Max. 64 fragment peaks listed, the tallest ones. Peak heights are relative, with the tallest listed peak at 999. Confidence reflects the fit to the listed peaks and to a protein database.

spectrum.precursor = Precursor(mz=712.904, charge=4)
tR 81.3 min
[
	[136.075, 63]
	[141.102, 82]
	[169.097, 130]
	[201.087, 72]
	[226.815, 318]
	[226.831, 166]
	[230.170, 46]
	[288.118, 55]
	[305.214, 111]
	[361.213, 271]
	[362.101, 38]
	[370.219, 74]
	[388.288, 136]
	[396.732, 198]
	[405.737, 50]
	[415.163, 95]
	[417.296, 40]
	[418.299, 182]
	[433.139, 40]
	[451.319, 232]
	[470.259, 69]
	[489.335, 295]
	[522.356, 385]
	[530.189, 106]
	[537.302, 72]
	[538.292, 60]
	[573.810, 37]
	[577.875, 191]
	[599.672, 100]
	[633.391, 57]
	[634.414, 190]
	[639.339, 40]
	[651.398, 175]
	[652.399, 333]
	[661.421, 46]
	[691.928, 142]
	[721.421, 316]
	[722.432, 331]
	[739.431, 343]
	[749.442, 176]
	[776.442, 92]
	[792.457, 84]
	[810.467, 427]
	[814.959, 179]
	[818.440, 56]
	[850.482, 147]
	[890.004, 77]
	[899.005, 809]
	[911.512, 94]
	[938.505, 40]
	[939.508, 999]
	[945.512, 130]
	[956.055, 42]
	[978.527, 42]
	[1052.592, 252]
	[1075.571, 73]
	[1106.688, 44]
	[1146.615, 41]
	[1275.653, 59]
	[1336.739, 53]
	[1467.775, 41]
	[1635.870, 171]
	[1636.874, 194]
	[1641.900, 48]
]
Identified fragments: 136.08 imm(Y), 141.10 internal PA-CO, 169.10 internal PA, 201.09 internal AE, 288.12 internal SAE, 305.21 cleaved tag, 362.10 internal MDD, 415.16 internal PAMD, 418.30 b1, 433.14 internal AMDD, 451.32 y1, 489.34 b2, 522.36 y2, 530.19 internal PAMDD, 577.88 y5++, 599.67 y11+++, 633.39 y3-H2O, 634.41 y6++, 651.40 y3, 652.40 b3, 661.42 internal DLK[TMTpro], 691.93 y7++, 721.42 b4-H2O, 722.43 y4, 739.43 b4, 749.44 y8++, 776.44 internal DDLK[TMTpro], 792.46 b5-H2O, 810.47 b5, 814.96 y9++, 850.48 y10++, 890.00 y11-H2O++, 899.01 y11++, 911.51 a6, 939.51 b6, 1052.59 b7
Peptide matches: {"[TMTpro]-LAYSAELPAMDDLK[TMTpro]AEAK[TMTpro]": 0.99}
Modified residues: a TMTpro tag on the N-terminus, a TMTpro tag on K14 and a TMTpro tag on K18
Chemical formula: C109[13C]21H213N23[15N]6O38S
Stretches of unproven order: none

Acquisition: Digestion was done with trypsin. The measurements were made on Orbitrap Fusion Lumos.